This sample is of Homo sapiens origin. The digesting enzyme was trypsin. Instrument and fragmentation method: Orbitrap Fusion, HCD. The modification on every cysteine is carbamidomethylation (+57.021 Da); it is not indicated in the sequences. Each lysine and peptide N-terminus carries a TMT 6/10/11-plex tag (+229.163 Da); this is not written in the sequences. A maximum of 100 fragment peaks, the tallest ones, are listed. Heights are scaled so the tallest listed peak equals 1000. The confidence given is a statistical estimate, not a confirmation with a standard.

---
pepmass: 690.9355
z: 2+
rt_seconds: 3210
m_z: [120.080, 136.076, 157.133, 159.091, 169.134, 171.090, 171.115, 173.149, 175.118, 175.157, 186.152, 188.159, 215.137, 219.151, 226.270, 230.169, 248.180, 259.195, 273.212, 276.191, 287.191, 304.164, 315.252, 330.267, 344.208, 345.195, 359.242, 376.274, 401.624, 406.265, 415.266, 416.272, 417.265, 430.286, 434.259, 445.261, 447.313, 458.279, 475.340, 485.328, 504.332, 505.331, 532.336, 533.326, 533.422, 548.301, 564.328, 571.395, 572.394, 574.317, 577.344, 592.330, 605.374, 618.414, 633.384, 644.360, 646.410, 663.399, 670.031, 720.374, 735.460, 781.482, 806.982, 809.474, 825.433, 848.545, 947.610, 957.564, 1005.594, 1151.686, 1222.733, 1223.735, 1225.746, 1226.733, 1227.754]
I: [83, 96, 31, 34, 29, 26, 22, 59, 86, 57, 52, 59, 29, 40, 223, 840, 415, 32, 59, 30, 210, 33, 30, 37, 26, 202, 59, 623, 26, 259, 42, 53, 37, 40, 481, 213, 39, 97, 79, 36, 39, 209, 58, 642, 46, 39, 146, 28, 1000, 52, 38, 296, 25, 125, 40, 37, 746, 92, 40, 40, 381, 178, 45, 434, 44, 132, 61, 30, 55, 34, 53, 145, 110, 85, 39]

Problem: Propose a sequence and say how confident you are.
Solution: GFVLYPVK
Estimated confidence: 99%

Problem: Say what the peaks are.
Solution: 120.080 = imm(F), 136.076 = imm(Y), 230.169 = intact tag, 259.195 = a1, 287.191 = b1, 376.274 = y1, 406.265 = a2, 434.259 = b2, 475.340 = y2, 505.331 = a3, 533.326 = b3, 572.394 = y3, 618.414 = a4, 646.410 = b4, 735.460 = y4, 781.482 = a5, 809.474 = b5, 848.545 = y5, 947.610 = y6, 1005.594 = b7